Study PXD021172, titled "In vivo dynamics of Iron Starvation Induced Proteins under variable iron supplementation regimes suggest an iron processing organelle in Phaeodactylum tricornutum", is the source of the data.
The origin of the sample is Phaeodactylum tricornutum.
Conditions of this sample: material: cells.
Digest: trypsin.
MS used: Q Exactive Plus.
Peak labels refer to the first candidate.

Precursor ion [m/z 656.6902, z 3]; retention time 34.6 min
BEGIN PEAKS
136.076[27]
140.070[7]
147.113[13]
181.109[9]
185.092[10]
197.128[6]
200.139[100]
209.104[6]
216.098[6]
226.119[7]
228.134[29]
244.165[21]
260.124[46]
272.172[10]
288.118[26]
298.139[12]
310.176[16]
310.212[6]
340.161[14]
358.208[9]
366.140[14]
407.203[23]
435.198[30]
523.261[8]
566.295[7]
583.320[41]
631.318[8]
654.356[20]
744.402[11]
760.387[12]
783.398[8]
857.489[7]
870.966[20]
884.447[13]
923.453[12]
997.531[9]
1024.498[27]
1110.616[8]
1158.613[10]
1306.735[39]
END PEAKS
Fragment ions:
a2: 200.139
y5: 583.320
y12: 1306.735
int PEAH: 435.198
b2: 228.134
y2: 244.165
y16++: 870.966
y6: 654.356
int PQN: 340.161
y8: 884.447
y1: 147.113
int APE: 298.139
y3: 358.208
y9: 997.531
int AH-CO: 181.109
int PEAHPV: 631.318
y10: 1110.616
y7: 783.398
int PQ: 226.119
y5-NH3: 566.295
int PVL: 310.212
int AH: 209.104
int PV: 197.128
Candidate sequences:
1. (cam)-VAPEAHPVLLTEAPQNPK [75%]
2. something unlisted [25%]